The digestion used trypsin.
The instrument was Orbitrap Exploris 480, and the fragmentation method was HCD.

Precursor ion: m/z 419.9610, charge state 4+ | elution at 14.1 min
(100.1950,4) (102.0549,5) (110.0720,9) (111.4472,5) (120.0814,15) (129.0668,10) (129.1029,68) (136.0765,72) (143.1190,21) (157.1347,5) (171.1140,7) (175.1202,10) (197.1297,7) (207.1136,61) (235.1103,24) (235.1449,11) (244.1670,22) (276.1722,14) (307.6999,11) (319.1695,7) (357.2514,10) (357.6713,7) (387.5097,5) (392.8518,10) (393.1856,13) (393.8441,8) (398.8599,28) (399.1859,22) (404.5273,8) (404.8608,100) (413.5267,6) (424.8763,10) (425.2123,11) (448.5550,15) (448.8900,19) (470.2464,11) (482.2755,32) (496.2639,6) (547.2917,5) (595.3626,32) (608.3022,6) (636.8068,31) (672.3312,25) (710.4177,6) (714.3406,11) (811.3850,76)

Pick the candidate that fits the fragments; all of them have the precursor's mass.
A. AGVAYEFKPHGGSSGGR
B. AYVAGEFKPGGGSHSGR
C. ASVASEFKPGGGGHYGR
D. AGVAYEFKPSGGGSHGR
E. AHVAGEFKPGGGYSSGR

The answer is AYVAGEFKPGGGSHSGR, option B. b and y ion matches: 7 for A, 12 for B, 2 for C, 7 for D and 2 for E.

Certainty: confident
Identified fragments:
y1 175.1202
y3 319.1695
y8 714.3406
y8 2+ 357.6713
y9 811.3850
y10 2+ 470.2464
y12 2+ 608.3022
y13 2+ 636.8068
y13 3+ 424.8763
y14 2+ 672.3312
y14 3+ 448.5550
b2 235.1103
b8-NH3 2+ 425.2123
a2 207.1136
internal AG 129.0668
internal VA-CO 143.1190
internal VA 171.1140
internal FK 276.1722
imm(E) 102.0549
imm(H) 110.0720
imm(F) 120.0814
imm(Y) 136.0765
y14 3+ isotope 448.8900